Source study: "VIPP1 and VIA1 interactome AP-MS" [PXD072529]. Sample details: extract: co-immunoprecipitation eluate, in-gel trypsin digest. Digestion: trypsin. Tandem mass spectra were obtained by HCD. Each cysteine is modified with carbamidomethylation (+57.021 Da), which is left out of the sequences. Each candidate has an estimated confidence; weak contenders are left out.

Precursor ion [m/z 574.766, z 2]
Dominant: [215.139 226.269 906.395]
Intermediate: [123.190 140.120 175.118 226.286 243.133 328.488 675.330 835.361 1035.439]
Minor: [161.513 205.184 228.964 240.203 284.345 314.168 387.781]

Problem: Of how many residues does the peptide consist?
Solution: The peptide is 9 residues long.

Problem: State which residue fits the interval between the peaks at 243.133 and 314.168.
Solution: Measured gap 71.035 versus residue mass 71.037: a match to alanine (A).

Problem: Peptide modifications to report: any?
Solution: Negative.

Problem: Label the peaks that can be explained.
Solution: 175.118 = y1 +R, 675.330 = y5, 835.361 = y6 +C, 906.395 = y7 +A, 1035.439 = y8 +E, 243.133 = b2 +LE, 314.168 = b3 +A, 215.139 = a2

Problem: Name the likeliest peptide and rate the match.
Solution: LEACEEIER
Confidence in the match: secure, 99%

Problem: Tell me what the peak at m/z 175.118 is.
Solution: At m/z 175.118: y1, corresponding to the last residue (R), charge 1+.

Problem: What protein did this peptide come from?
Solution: J domain-containing protein (CHLRE_09g416100v5, A0A2K3DFZ9, Chlamydomonas reinhardtii), residues 360 to 368.

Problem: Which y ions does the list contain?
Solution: y1, y5, y6, y7 and y8.